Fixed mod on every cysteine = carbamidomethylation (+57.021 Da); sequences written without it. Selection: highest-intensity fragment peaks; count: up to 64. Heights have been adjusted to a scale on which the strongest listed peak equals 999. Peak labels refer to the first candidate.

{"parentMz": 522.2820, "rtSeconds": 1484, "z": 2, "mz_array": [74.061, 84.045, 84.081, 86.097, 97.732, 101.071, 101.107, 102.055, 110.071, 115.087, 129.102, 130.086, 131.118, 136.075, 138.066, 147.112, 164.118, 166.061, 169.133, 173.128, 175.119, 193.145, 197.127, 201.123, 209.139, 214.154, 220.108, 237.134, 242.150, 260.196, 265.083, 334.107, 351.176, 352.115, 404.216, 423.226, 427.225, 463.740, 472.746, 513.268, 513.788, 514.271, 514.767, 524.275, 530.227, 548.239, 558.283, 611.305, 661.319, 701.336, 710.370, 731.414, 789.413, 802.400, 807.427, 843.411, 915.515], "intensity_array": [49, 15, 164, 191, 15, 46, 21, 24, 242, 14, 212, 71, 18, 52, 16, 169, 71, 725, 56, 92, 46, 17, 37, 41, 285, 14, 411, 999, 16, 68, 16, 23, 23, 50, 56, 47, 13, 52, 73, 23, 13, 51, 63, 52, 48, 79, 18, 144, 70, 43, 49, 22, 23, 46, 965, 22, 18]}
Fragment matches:
mz,ion
147.112,y1
260.196,y2
423.226,y3
524.275,y4
611.305,y5
710.370,y6
807.427,y7
404.216,y7^2
472.746,y8^2
237.134,b2
129.102,y1-H2O
130.086,y1-NH3
789.413,y7-H2O
463.740,y8-H2O^2
209.139,a2
169.133,PV-CO internal
197.127,PV internal
265.083,TM[Dioxidation] internal
334.107,STM[Dioxidation]-H2O internal
352.115,STM[Dioxidation] internal
548.239,PVSTM[Dioxidation] internal
661.319,PVSTM[Dioxidation]I internal
74.061,imm(T)
84.081,imm(K-NH3)
86.097,imm(L/I)
101.107,imm(K)
110.071,imm(H)
Shortlist:
  VHPVSTM[Dioxidation]IK [90%]
Precursor mass error: +1.3 ppm
Matched intensity: 68%
Protein's organism: Homo sapiens
Measured neutral mass: 1042.549 Da

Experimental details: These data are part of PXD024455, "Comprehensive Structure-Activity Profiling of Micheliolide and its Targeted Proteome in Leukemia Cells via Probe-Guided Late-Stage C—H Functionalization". The biological source of the sample is Homo sapiens. Sample conditions: strain: M9-ENL1; material: cell lysate; extract: neutravidin pull-down with biotinylated micheliolide probe. Peptides were produced with trypsin as the protease. Instrument and fragmentation method: Q Exactive Plus, HCD.